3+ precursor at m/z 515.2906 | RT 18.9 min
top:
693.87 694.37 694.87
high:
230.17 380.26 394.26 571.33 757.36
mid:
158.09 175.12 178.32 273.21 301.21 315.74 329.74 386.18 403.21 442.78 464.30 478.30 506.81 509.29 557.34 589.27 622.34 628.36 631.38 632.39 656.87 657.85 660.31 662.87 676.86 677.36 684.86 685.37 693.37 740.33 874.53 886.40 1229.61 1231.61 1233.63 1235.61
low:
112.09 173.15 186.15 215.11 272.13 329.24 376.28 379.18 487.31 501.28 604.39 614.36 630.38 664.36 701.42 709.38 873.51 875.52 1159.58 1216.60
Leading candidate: [+229.1629]-AK[+229.1629]EPAGENGGR
Confidence in the match: near certain
Modifications: a TMT 6/10/11-plex tag on the N-terminus and a TMT 6/10/11-plex tag on K2
Elemental formula: C59[13C]8H112N18[15N]2O21
Calculated mass: 1542.8520 Da
Precursor error: -1.3 ppm
Source protein: NADPH--cytochrome P450 reductase (POR, P16435)
Species: Homo sapiens
Fragment ions:
| m/z | ion |
|---|---|
| 112.09 | Imm-R-NH3 |
| 158.09 | y(1)-NH3 |
| 175.12 | y(1) |
| 215.11 | y(2)-NH3 |
| 230.17 | whole tag |
| 272.13 | y(3)-NH3 |
| 273.21 | a(1) |
| 301.21 | b(1) |
| 329.74 | b(2) 2+ |
| 379.18 | y(8) 2+ |
| 386.18 | y(4)-NH3 |
| 394.26 | b(3) 2+ |
| 403.21 | y(4) |
| 442.78 | b(4) 2+ |
| 478.30 | b(5) 2+ |
| 487.31 | internal-K[+229.1629]E |
| 506.81 | b(6) 2+ |
| 509.29 | p-H2O 3+ |
| 571.33 | b(7) 2+ |
| 589.27 | y(6) |
| 622.34 | y(10) 2+ |
| 628.36 | b(8) 2+ |
| 656.87 | b(9) 2+ |
| 660.31 | y(7) |
| 676.86 | b(10)-NH3 2+ |
| 740.33 | y(8)-NH3 |
| 757.36 | y(8) |
| 886.40 | y(9) |

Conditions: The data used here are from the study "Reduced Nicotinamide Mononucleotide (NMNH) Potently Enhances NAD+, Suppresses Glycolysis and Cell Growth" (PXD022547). Source species: Homo sapiens. Experimental condition: material: cultured cells. Digestion: trypsin. Setup: Orbitrap Fusion Lumos, HCD.